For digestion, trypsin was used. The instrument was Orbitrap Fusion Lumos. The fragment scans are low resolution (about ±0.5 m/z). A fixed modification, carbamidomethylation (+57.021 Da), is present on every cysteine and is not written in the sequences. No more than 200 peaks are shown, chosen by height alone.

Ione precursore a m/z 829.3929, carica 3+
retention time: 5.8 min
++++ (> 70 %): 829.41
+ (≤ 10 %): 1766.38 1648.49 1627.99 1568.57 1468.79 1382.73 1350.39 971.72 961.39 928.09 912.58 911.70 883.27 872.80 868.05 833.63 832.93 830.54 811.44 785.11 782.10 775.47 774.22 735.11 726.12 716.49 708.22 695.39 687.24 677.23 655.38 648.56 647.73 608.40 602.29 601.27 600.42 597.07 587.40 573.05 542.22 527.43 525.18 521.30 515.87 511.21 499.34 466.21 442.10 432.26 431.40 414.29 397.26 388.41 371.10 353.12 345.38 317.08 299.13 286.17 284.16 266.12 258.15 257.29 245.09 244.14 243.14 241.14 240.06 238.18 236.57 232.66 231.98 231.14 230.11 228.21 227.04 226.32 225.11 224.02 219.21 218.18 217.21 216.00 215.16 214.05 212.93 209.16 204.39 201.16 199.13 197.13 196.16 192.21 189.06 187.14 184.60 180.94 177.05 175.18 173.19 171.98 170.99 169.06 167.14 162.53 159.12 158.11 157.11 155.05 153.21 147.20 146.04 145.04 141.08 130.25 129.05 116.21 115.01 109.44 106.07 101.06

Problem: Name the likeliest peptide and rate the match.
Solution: GSSLSSESSPVSSPATNHSSPASTPK
Probability correct: 0.99

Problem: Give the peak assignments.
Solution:
129.05 → y1-H2O+
145.04 → b2+
147.20 → y1+
214.05 → b3-H2O+
231.98 → b3+
244.14 → y2+
345.38 → y3+
597.07 → b13++
600.42 → y6+
647.73 → y13++
687.24 → y7+
726.12 → y15-H2O++
735.11 → y15++
774.22 → y8+
832.93 → y17++
1468.79 → y15+

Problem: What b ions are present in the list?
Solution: b2, b3 and b13.

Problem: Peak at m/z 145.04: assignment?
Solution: That peak, m/z 145.04, is b2+: the first 2 residues (GS), charge 1+.

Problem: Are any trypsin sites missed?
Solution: No missed cleavages.

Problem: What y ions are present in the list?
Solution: y1, y2, y3, y6, y7, y8, y13, y15 and y17.